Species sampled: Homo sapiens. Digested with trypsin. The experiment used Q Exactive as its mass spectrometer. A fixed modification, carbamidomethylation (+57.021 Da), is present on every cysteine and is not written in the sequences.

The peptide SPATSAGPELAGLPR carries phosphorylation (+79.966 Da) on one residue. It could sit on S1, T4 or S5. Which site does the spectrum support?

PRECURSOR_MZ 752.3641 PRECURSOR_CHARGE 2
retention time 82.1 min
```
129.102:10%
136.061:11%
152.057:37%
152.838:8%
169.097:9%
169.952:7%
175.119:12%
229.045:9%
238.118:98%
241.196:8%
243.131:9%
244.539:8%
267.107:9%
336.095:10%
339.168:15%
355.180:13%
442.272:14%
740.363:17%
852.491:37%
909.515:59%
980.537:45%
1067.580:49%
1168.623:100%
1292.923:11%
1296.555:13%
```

A fit to b3 at 336.095 and y12 at 1168.623 is obtained with S1 and not with T4. Ion(s) b3 at 336.095, y11 at 1067.580 and y12 at 1168.623: match for S1, no match for S5. The position is S1, as in S[Phospho]PATSAGPELAGLPR.

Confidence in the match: almost certain, 99%
Assigned peaks: y12 = 1168.623; b3-H3PO4 = 238.118; y9 = 909.515; y11 = 1067.580; y10 = 980.537; y8 = 852.491; b4-H3PO4 = 339.168; y4 = 442.272; y1 = 175.119; b3 = 336.095; int(PA) = 169.097